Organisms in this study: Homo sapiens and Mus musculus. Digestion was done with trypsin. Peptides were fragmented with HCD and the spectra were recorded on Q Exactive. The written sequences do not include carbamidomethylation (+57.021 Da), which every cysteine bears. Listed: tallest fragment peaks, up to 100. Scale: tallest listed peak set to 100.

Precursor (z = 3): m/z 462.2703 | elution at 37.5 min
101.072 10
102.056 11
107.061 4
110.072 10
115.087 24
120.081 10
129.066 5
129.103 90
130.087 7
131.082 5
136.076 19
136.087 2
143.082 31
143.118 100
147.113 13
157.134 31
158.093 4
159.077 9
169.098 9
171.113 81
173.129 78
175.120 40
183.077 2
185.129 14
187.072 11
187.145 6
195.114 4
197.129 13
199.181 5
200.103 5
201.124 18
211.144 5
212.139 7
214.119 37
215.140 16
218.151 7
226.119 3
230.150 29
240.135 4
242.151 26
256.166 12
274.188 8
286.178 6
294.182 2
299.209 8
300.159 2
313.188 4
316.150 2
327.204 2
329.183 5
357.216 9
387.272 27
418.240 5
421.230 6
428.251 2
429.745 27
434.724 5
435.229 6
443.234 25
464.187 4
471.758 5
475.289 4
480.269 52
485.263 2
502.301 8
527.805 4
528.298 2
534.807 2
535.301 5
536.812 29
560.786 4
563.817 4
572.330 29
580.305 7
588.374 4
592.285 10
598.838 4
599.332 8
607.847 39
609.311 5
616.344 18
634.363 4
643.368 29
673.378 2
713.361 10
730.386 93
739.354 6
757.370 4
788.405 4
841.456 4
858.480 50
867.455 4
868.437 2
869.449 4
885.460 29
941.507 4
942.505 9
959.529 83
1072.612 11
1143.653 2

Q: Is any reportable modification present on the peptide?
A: No, nothing to report.

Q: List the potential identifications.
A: VAAAITKNNDLVR (0.99)

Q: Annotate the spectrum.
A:
175.120  y1
274.188  y2
387.272  y3
502.301  y4
616.344  y5
730.386  y6
858.480  y7
429.745  y7++
959.529  y8
480.269  y8++
1072.612  y9
536.812  y9++
1143.653  y10
572.330  y10++
607.847  y11++
643.368  y12++
171.113  b2
242.151  b3
313.188  b4
158.093  y1-NH3
300.159  y5-NH3++
713.361  y6-NH3
841.456  y7-NH3
421.230  y7-NH3++
942.505  y8-NH3
471.758  y8-NH3++
527.805  y9-H2O++
528.298  y9-NH3++
563.817  y10-NH3++
598.838  y11-H2O++
599.332  y11-NH3++
634.363  y12-H2O++
143.118  a2
115.087  internal AA-CO
143.082  internal AA
157.134  internal AI-CO
185.129  internal AI
187.145  internal IT-CO
197.129  internal IT-H2O
212.139  internal TK-H2O
214.119  internal AAA
215.140  internal IT
230.150  internal TK
256.166  internal AAI
286.178  internal AIT
327.204  internal AAAI
357.216  internal AAIT

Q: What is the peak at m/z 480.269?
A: m/z 480.269 represents y8++, namely the last 8 residues (TKNNDLVR), charge 2+.